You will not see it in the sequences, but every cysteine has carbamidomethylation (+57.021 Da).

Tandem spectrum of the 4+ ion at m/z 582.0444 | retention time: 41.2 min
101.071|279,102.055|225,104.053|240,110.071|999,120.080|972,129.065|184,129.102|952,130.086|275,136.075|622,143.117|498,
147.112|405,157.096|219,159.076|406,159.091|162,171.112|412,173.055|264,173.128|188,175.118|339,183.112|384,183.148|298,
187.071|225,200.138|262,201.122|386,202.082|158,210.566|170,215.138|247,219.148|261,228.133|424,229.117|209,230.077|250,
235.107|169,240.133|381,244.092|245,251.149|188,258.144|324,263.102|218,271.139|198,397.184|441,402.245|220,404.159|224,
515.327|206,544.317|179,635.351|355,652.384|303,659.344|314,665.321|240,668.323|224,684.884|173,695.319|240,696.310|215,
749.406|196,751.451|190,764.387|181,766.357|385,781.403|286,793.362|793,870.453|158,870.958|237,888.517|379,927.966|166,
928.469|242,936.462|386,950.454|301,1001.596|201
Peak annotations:
y1+: 175.118
y4+: 402.245
y5+: 515.327
y6+: 652.384
y7+: 751.451
y8+: 888.517
y9+: 1001.596
y11++: 635.351
y12++: 684.884
y13++: 749.406
y16++: 870.453
y17++: 927.966
b2+: 228.133
a2+: 200.138
internal DGG: 230.077
internal DGA: 244.092
imm(Q): 101.071
imm(E): 102.055
imm(M): 104.053
imm(H): 110.071
y16++ isotope: 870.958
y17++ isotope: 928.469
Putative IDs: {"INDGADGGQEVMHIHVHLLGGR": "99%"}
Monoisotopic mass: 2324.1444 Da
Precursor error: +1.8 ppm
Backbone bonds with an ion: 13 of 21
Protein: Histidine triad nucleotide-binding protein 1-like (LOC116301312, A0A6P8IH83)
Protein positions: 87-108
Cleavage: one end was not made by the enzyme
Residues the ladder does not order: I1-N2, D3-A5, G7-Q9, M12-H13, L19-G21

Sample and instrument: The material is from Actinia fragacea. Recorded for this sample: extract: SDT buffer protein extract, trypsin digest. The proteins underwent trypsin digestion. Spectra were recorded on Q Exactive HF using HCD fragmentation.